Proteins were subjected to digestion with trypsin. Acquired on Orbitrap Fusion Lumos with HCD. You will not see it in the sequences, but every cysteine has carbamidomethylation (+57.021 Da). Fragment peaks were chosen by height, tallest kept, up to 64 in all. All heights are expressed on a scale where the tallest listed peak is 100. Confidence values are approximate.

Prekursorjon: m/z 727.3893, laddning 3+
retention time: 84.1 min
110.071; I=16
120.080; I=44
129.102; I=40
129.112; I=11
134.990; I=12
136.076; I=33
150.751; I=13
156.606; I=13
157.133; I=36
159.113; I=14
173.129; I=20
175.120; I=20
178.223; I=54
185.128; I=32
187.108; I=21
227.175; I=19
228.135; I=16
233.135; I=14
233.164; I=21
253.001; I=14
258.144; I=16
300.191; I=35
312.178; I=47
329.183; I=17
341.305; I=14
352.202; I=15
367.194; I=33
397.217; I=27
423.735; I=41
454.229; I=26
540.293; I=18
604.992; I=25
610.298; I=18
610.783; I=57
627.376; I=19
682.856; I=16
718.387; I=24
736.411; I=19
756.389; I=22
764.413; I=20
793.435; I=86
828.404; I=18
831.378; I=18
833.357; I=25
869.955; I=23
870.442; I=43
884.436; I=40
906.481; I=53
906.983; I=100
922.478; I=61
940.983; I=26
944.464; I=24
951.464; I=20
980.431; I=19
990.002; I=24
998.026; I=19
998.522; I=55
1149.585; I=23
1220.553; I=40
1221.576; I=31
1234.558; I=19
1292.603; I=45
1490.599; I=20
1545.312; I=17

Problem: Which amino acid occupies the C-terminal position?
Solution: Arginine, i.e. R.

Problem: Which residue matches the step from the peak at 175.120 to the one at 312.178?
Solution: A difference of 137.058 is observed; it matches histidine (H), residue mass 137.059.

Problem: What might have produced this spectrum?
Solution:
1. LASGINLFTNNLEGPVLDHR (0.99)

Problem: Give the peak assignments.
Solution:
110.07 Imm-H
120.08 Imm-F
157.13 a2
175.12 y1
185.13 b2
258.14 int SGI
312.18 y2
329.18 b4
397.22 y7 2+
540.29 y4
682.86 y12 2+
736.41 y6
756.39 y13 2+
793.44 y7
869.96 y15 2+
922.48 y8
990.00 y18-NH3 2+
998.52 y18 2+
1149.59 y10